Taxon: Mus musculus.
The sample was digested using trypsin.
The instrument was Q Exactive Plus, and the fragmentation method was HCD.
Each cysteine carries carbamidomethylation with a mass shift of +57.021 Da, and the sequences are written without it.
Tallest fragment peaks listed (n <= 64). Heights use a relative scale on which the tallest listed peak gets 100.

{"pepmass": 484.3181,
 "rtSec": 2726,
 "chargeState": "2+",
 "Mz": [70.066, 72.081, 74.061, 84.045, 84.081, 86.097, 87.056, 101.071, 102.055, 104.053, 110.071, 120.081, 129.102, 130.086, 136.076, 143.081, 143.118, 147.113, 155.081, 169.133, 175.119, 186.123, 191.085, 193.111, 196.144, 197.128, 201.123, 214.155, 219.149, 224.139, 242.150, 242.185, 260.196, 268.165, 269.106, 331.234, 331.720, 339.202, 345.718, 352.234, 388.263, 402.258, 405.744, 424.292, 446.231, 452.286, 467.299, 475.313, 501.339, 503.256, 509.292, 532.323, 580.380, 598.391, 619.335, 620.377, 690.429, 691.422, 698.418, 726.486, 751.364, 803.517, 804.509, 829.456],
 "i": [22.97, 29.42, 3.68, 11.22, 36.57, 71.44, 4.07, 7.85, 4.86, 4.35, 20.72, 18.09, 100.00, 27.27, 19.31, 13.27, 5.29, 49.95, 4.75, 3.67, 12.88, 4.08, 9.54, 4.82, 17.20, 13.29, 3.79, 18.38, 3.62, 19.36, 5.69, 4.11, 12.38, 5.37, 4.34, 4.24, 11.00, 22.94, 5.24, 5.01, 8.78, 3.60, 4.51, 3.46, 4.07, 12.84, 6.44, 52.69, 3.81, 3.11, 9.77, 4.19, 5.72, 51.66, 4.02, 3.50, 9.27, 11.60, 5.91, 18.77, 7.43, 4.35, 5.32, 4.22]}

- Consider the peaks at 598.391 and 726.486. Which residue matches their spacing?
  Observed 128.095, residue mass 128.095, matched to lysine (K).

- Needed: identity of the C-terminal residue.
  It is lysine (K).

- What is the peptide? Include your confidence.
  QLKPGLAIK, 0.99

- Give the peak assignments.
  129.102 is y1-H2O | 86.097 is immonium L/I | 475.313 is precursor-H2O^2+ | 598.391 is y6 | 147.113 is y1 | 84.081 is immonium K-NH3 | 130.086 is y1-NH3 | 70.066 is immonium P | 339.202 is internal PGLA | 224.139 is b2-H2O | 726.486 is y7 | 214.155 is a2 | 452.286 is internal PGLAI | 260.196 is y2 | 84.045 is immonium Q-NH3 | 690.429 is b7-H2O | 101.071 is a1 | 467.299 is b4 | 242.150 is b2 | 268.165 is internal PGL | 345.718 is b7-H2O^2+ | 352.234 is b3-H2O | 155.081 is internal PG | 803.517 is b8-H2O | 331.234 is y3 | 242.185 is y2-H2O | 501.339 is y5 | 402.258 is b8-H2O^2+ | 620.377 is b6-NH3

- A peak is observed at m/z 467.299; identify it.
  m/z: 467.299 | Ion: b4 | Description: the first 4 residues (QLKP), charge 1+

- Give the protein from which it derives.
  Ankyrin-2 (Ank2, Q8C8R3), residues 1660 to 1668.

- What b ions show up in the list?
  b2 and b4.